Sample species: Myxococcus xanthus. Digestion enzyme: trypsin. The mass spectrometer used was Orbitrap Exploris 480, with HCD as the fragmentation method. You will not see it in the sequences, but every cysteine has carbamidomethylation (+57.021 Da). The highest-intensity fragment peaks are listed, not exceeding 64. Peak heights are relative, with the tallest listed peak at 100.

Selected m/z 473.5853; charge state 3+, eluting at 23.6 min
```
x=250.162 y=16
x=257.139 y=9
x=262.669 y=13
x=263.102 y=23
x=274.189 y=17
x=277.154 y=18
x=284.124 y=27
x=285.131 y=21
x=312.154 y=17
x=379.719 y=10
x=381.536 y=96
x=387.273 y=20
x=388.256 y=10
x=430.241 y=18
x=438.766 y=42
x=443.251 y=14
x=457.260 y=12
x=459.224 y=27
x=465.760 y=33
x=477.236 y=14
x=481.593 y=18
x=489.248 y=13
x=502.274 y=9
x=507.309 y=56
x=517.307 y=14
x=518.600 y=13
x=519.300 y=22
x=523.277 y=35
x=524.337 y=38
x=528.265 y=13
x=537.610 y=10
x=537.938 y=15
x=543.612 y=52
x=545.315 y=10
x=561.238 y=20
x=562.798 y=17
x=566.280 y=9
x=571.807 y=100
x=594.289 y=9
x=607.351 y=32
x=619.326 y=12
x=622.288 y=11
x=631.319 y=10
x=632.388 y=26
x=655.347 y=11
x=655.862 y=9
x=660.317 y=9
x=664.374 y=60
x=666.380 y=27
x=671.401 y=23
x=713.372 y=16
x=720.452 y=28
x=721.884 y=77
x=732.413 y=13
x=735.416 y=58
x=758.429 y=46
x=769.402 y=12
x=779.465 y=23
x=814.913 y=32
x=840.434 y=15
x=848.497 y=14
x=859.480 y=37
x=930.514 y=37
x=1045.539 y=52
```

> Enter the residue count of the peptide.
12 residues.

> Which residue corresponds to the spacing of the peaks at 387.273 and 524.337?
Measured gap 137.064 versus residue mass 137.059: a match to histidine (H).

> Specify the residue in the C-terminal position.
R, that is, arginine.

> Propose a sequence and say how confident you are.
- LYPDATSFHLVR [firm]

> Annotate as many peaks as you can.
y4++ 262.669, y2+ 274.189, b2+ 277.154, int(PDA) 284.124, y6++ 379.719, y10+++ 381.536, y3+ 387.273, y7++ 430.241, y8++ 465.760, y4-NH3+ 507.309, y9++ 523.277, y4+ 524.337, y10-H2O++ 562.798, y10++ 571.807, y5+ 671.401, y6+ 758.429, y7+ 859.480, y8+ 930.514, y9+ 1045.539